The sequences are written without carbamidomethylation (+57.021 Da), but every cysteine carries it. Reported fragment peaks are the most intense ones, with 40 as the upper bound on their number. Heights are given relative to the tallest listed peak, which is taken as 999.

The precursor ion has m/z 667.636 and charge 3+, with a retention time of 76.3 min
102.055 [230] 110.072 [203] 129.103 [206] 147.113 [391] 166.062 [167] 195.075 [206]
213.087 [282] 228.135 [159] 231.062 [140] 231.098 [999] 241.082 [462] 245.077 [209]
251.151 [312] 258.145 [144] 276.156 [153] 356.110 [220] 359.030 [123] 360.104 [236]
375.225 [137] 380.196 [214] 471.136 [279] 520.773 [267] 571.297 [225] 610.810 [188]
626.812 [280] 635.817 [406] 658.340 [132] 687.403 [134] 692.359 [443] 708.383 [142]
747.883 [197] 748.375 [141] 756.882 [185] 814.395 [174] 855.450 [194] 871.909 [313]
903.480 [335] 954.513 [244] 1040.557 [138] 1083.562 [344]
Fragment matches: 102.055 (a1), 110.072 (Imm-H), 129.103 (y1-H2O), 147.113 (y1), 228.135 (internal QV), 231.062 (internal DD), 231.098 (a2), 241.082 (b2-H2O), 245.077 (internal ED), 258.145 (y2-H2O), 276.156 (y2), 356.110 (b3-H2O), 360.104 (internal EDD), 375.225 (y3), 471.136 (b4-H2O), 520.773 (y9^2+), 571.297 (y10^2+), 626.812 (y11-H2O^2+), 635.817 (y11^2+), 687.403 (y6), 692.359 (y12^2+), 747.883 (y13-H2O^2+), 748.375 (y13-NH3^2+), 756.882 (y13^2+), 814.395 (y14^2+), 871.909 (y15^2+), 903.480 (y8)
Hits:
- EEDDEIETHSEALQVEK [99%]
Molecular formula: C82H129N21O37 | Monoisotopic mass: 1999.8858 Da | Intensity explained: 73% | From protein: RALBP1 associated Eps domain containing 1 (REPS1, A0A8V0XJ00) | Measured neutral mass: 1999.886 Da

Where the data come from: Digestion: trypsin. Acquisition details: instrument Q Exactive, fragmentation HCD.